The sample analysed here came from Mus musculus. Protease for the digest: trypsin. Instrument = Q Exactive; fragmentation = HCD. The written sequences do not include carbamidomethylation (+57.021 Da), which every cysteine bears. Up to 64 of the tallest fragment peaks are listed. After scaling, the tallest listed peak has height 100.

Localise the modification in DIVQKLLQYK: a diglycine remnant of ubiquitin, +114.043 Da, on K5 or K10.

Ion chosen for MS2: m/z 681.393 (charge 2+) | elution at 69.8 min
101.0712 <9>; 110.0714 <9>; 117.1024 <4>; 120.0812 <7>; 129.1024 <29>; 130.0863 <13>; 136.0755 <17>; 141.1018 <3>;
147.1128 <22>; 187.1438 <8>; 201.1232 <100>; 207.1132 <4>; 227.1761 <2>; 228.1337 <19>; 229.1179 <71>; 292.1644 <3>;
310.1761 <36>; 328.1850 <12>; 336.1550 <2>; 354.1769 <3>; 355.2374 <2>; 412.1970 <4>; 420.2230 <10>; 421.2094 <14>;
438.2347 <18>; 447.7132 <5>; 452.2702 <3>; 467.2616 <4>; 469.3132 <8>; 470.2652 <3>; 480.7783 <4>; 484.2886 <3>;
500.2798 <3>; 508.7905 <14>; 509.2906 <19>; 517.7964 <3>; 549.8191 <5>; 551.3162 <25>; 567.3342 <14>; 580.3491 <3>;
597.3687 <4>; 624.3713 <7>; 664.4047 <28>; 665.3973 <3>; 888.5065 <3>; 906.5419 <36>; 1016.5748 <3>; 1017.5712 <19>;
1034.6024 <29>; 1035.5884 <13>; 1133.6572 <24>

The modification is on K5: DIVQK(+114.04)LLQYK. The ion evidence from y1 at 147.1128 and y5 at 664.4047 matches a modified K5 and not a modification on K10.

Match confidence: 99%
Identified fragments: 101.0712 -> imm Q, 129.1024 -> y1-18, 130.0863 -> y1-17, 136.0755 -> imm Y, 147.1128 -> y1, 201.1232 -> a2, 227.1761 -> int. LL, 228.1337 -> int. VQ, 229.1179 -> b2, 292.1644 -> y2-18, 310.1761 -> y2, 328.1850 -> b3, 420.2230 -> y3-18, 421.2094 -> y3-17, 438.2347 -> y3, 469.3132 -> int. K(+114.04)LL, 484.2886 -> int. QK(+114.04)L, 509.2906 -> y7-17(2+), 517.7964 -> y7(2+), 551.3162 -> y4, 567.3342 -> y8(2+), 597.3687 -> int. QK(+114.04)LL, 664.4047 -> y5, 906.5419 -> y6, 1017.5712 -> y7-17, 1034.6024 -> y7, 1035.5884 -> b8-17, 1133.6572 -> y8